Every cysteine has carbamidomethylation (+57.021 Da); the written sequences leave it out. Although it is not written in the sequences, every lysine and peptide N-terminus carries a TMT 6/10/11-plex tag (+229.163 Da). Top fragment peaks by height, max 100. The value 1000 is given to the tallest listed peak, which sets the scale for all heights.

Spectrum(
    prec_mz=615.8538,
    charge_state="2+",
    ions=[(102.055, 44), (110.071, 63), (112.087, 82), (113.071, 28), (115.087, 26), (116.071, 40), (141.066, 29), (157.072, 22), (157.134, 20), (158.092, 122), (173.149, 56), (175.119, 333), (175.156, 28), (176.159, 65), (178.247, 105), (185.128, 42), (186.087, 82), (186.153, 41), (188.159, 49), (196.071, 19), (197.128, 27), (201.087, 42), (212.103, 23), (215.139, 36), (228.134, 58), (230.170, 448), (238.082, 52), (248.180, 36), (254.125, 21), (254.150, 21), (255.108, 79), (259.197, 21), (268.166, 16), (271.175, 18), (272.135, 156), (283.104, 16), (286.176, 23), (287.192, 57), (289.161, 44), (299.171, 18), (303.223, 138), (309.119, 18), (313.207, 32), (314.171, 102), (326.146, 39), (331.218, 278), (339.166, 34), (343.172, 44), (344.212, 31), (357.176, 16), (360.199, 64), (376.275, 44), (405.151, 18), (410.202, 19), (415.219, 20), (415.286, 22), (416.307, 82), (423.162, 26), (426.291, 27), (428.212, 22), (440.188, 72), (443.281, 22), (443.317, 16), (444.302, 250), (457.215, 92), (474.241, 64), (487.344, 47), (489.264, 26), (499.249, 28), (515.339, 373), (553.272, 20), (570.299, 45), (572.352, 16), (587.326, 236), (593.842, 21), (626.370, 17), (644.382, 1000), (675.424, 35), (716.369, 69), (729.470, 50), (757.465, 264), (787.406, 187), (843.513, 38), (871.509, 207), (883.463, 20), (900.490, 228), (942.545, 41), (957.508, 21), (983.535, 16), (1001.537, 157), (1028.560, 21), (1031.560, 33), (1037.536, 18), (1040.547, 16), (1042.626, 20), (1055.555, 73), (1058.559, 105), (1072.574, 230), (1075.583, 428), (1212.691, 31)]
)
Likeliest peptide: TLAEINANR
Estimated confidence: 99%
Other contenders: n/a
Modifications: only the fixed ones | Share of listed intensity explained: 67% | Bonds covered: 8 of 8 | Source protein: Cytoplasmic dynein 1 intermediate chain 2 (DYNC1I2, Q13409) | Species: Homo sapiens
Fragment matches:
644.382,b4
230.170,whole tag
515.339,b3
175.119,y1
331.218,b1
757.465,b5
444.302,b2
587.326,y5
900.490,y8
871.509,b6
787.406,y7
272.135,y2-NH3
303.223,a1
158.092,y1-NH3
314.171,int(LAE)
457.215,y4-NH3
112.087,imm R-NH3
186.087,int(NA)
416.307,a2
716.369,y6
474.241,y4
360.199,y3
228.134,int(IN)
729.470,a5
487.344,a3
570.299,y5-NH3
102.055,imm E
343.172,y3-NH3
289.161,y2
185.128,int(LA)
201.087,int(AE)
942.545,b7
843.513,a6
339.166,int(EIN-H2O)
426.291,b2-H2O
428.212,int(AEIN)
883.463,y8-NH3
157.134,int(LA-CO)
299.171,int(INA)
626.370,b4-H2O
357.176,int(EIN)

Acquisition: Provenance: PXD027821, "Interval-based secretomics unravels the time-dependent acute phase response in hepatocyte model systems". Sample species: Homo sapiens. Sample details: material: secretome (cell culture supernatant). Proteolysis was carried out with trypsin. Measurements were performed with Q Exactive as the instrument.